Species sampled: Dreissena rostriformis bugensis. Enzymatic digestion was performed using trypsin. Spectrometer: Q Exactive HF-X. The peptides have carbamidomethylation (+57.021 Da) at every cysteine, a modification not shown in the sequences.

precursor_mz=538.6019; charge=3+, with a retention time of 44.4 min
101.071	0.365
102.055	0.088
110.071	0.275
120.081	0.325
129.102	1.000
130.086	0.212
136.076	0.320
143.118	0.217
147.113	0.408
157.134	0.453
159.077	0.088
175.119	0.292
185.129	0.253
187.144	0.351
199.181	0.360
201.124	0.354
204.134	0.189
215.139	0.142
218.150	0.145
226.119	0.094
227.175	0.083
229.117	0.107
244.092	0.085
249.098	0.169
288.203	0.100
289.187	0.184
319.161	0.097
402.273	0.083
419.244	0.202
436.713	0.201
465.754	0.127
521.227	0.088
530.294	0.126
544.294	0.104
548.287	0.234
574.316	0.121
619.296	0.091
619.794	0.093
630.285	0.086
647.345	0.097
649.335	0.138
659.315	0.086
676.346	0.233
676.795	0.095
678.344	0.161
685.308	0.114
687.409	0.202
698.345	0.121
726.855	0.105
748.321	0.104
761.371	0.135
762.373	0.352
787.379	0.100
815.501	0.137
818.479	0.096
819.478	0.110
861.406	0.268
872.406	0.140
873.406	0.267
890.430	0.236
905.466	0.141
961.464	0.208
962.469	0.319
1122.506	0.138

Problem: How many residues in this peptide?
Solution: 13 amino acid residues.

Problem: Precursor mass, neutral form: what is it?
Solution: Result 1612.784 Da; calc: (m/z − 1.00728) × 3.

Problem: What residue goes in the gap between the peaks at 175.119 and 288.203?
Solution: Delta = 113.084; match: leucine or isoleucine (L/I) (residue mass 113.084).

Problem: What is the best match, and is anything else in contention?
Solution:
  IIQHCGTQQEMLR	99%

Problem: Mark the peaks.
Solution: 175.119 -> y1; 288.203 -> y2; 419.244 -> y3; 548.287 -> y4; 676.346 -> y5; 962.469 -> y8; 1122.506 -> y9; 630.285 -> y10^2+; 227.175 -> b2; 659.315 -> y5-NH3; 787.379 -> y6-NH3; 685.308 -> y11-H2O^2+; 199.181 -> a2; 101.071 -> immonium Q; 102.055 -> immonium E; 110.071 -> immonium H